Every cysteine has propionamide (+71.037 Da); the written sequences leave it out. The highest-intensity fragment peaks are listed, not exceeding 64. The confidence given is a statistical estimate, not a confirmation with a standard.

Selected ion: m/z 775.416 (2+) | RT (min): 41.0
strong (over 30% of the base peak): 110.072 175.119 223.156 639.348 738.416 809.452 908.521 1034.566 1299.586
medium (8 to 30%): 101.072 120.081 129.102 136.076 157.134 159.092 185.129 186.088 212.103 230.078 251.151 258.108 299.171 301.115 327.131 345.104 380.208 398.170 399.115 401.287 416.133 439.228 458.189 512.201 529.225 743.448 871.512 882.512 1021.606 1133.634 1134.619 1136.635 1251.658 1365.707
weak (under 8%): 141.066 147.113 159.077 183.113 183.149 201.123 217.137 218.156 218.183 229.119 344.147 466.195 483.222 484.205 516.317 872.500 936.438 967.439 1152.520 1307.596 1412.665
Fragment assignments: 175.119 y1 +R; 439.228 y3 +TY; 639.348 y5 +SL; 738.416 y6 +V; 809.452 y7 +A; 908.521 y8 +V; 1021.606 y9 +I; 1136.635 y10 +D; 1251.658 y11 +D; 1365.707 y12 +N; 185.129 b2 +LA; 299.171 b3 +N; 529.225 b5 +DD; 512.201 b5-NH3; 157.134 a2; 183.113 internal-SL-H2O; 186.088 internal-AN; 201.123 internal-SL; 229.119 internal-DI; 230.078 internal-ND; 301.115 internal-AND; 344.147 internal-DDI; 345.104 internal-NDD; 458.189 internal-NDDI; 136.076 imm Y
What it could be:
1) LANDDIVAVSLTYR [0.99]
Modified residues: none
Chemical formula: C68H112N18O23
Calculated monoisotopic mass: 1548.8148 Da
Intensity explained: 55%
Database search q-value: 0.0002
Neutral mass: 1548.817 Da
Stretches of unproven order: L1-A2, S10-L11, T12-Y13
Likely also present: HIFTDFEELAGDR/2 at m/z 775.37, with 251.151 b2; 936.438 y8; 1152.520 y10; 1299.586 y11; 1412.665 y12

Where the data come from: The digestion used trypsin. The instrument was Q Exactive.